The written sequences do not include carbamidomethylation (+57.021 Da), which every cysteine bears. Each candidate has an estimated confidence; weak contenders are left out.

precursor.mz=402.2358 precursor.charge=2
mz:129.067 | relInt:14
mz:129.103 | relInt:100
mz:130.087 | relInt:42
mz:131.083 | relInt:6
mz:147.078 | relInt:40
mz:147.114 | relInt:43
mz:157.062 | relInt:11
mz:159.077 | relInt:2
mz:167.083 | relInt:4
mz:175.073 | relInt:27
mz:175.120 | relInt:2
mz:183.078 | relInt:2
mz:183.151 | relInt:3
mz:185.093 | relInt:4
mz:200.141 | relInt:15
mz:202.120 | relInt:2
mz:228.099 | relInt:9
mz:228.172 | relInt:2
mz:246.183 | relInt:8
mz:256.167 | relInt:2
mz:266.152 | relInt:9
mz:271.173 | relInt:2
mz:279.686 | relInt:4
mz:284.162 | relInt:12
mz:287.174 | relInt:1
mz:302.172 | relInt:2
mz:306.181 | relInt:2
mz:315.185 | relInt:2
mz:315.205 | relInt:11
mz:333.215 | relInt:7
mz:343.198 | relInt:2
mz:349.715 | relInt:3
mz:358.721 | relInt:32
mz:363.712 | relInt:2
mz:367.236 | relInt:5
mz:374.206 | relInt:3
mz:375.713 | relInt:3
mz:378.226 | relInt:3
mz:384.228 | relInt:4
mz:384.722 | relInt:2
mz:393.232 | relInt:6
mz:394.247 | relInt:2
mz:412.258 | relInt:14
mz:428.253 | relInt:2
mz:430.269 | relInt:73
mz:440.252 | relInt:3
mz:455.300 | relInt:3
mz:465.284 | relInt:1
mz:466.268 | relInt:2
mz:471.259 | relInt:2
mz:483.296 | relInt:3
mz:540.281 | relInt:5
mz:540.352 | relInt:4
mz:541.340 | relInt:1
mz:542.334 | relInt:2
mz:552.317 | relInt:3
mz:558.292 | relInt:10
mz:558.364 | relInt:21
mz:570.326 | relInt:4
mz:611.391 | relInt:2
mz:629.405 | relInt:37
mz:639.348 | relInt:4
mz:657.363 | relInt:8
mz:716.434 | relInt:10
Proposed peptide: SSAKPSVK, 99%
Calculated mass: 802.4549 Da; Bonds covered: 7 of 7; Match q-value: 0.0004; Neutral mass: 802.457 Da
Fragment annotation: 147.114 -> y1; 246.183 -> y2; 333.215 -> y3; 430.269 -> y4; 558.364 -> y5; 279.686 -> y5^2; 629.405 -> y6; 315.205 -> y6^2; 716.434 -> y7; 358.721 -> y7^2; 175.073 -> b2; 374.206 -> b4; 471.259 -> b5; 558.292 -> b6; 657.363 -> b7; 129.103 -> y1-H2O; 130.087 -> y1-NH3; 228.172 -> y2-H2O; 412.258 -> y4-H2O; 540.352 -> y5-H2O; 541.340 -> y5-NH3; 271.173 -> y5-NH3^2; 611.391 -> y6-H2O; 349.715 -> y7-H2O^2; 157.062 -> b2-H2O; 228.099 -> b3-H2O; 540.281 -> b6-H2O; 639.348 -> b7-H2O; 147.078 -> a2; 393.232 -> p-H2O^2; 131.083 -> int(SA-CO); 159.077 -> int(SA); 167.083 -> int(PS-H2O); 185.093 -> int(PS); 200.141 -> int(AK); 266.152 -> int(PSV-H2O); 284.162 -> int(PSV); 287.174 -> int(SAK); 384.228 -> int(SAKP)

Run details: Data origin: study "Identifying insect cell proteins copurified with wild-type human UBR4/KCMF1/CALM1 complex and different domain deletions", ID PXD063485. This one is from Trichoplusia ni. The sample: strain: High Five cells; material: purified recombinant human UBR4/KCMF1/CALM1 complex with copurified insect proteins; extract: HisTrap affinity and size-exclusion purification. Digest: trypsin. The fragmentation method was HCD, and the measurements were made on Orbitrap Exploris 480.